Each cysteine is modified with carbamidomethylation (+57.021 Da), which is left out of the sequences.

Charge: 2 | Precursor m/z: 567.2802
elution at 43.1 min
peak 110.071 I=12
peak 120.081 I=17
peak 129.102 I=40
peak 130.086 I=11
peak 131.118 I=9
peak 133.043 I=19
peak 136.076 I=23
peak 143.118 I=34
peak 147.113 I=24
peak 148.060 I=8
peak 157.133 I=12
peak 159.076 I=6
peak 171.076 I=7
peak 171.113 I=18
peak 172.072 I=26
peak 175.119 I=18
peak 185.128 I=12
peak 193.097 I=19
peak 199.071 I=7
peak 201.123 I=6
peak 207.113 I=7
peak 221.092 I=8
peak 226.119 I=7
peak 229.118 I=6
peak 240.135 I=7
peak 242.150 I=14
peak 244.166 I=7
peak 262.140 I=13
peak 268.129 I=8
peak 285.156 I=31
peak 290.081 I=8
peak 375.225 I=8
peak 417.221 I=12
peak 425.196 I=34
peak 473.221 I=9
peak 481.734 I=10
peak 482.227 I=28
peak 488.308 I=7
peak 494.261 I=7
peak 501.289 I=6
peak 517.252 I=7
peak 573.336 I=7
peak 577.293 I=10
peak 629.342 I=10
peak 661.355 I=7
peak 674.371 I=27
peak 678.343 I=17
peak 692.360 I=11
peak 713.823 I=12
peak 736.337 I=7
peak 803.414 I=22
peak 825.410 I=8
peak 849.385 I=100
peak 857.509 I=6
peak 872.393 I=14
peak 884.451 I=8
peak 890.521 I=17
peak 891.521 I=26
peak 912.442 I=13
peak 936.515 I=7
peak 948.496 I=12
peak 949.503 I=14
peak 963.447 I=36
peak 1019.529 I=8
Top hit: GLCEGEIIDK
P(correct): 0.99
Next best: nothing close
Modifications: only the fixed ones; Molecular formula: C47H80N12O18S; Precursor mass error: +2.1 ppm; Bond coverage: 7 of 9; Precursor neutral mass: 1132.546 Da
Assignments: y1-H2O 129.102; y8 963.447; a2 143.118; y8++ 482.227; y6 674.371; y1 147.113; y7 803.414; C(cam) immonium 133.043; b2 171.113; y2 262.140; y1-NH3 130.086; y8-H2O++ 473.221; y3 375.225; y4 488.308

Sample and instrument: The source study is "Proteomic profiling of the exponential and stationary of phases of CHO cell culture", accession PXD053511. The sample was prepared from Cricetulus griseus. Conditions of this sample: strain: CHO-K1GS (non-antibody producing); material: cell pellet; medium: CD FortiCHO with 4 mM L-glutamine; treatment: cycloheximide before harvest; dose: 100 µg/ml for 5 min; time: 96 h (exponential phase). The proteins had been digested by trypsin. Setup: Orbitrap Eclipse, HCD.